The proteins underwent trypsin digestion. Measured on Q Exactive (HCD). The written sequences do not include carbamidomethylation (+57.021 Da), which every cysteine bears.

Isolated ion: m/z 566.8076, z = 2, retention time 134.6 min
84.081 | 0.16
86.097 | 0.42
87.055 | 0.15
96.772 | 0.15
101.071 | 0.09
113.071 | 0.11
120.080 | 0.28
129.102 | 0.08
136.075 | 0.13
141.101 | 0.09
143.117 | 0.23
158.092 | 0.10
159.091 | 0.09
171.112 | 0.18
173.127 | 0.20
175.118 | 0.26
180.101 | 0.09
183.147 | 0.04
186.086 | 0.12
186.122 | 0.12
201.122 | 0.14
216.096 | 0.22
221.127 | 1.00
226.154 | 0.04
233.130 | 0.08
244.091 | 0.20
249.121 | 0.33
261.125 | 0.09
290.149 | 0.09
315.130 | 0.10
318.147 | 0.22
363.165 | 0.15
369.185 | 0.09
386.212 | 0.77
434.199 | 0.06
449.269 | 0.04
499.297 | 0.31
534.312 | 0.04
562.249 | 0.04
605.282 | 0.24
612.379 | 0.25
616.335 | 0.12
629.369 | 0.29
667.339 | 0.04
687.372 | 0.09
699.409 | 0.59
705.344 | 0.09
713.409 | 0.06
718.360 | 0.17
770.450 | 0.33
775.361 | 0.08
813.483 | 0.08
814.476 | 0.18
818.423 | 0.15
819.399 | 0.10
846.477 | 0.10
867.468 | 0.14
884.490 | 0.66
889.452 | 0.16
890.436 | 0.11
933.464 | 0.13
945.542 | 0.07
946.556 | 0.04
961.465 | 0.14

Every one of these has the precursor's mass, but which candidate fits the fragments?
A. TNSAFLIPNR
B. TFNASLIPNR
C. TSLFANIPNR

B (TFNASLIPNR). Looking at matched b and y ions, we get 5 for A, 10 for B and 3 for C.

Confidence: near certain
Interpreted peaks:
86.10	Imm-L/I
87.06	Imm-N
120.08	Imm-F
158.09	y1-NH3
173.13	internal-SL-CO
175.12	y1
186.09	internal-NA
201.12	internal-SL
221.13	a2
249.12	b2
363.17	b3
369.19	y3-NH3
386.21	y3
434.20	b4
499.30	y4
612.38	y5
699.41	y6
770.45	y7
867.47	y8-NH3
884.49	y8